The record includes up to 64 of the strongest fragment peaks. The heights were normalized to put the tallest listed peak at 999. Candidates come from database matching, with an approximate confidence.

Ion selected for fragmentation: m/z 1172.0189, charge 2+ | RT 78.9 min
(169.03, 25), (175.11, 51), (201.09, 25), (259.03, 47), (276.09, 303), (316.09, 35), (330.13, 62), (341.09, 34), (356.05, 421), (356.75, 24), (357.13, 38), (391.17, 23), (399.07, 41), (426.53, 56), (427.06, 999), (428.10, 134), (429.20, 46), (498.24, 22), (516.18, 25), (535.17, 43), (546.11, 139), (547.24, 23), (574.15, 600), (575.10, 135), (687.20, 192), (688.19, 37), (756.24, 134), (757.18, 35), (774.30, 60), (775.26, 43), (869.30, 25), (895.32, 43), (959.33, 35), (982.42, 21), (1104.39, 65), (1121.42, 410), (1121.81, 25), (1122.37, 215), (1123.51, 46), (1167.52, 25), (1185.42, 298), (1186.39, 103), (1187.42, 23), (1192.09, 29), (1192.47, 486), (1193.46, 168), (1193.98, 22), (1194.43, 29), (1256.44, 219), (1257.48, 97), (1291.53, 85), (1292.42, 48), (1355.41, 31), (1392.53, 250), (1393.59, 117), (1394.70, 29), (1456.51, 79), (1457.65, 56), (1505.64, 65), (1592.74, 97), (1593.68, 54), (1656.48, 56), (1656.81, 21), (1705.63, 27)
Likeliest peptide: C(pyrocam)DPAFLSITVAPENYM(ox)GSDTR [likely]
Annotated peaks: y1 = 175.11; y2 = 276.09; b3 = 356.05; y3 = 391.17; a4 = 399.07; b4 = 427.06; b4 iso1 = 428.10; y5 = 535.17; a5 = 546.11; b5 = 574.15; b5 iso1 = 575.10; b6 = 687.20; b6 iso1 = 688.19; b7-H2O = 756.24; b7 = 774.30; b8-H2O = 869.30; y8 = 959.33; y10-H2O = 1167.52; y10 = 1185.42; y10 iso1 = 1186.39; y11 = 1256.44; y11 iso1 = 1257.48; y12 = 1355.41; y13 = 1456.51; y13 iso1 = 1457.65; y15 = 1656.81

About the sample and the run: Peptides were produced with trypsin as the protease. Fragment ions were generated by HCD. Fragment masses are of low resolution, good to about 0.5 m/z.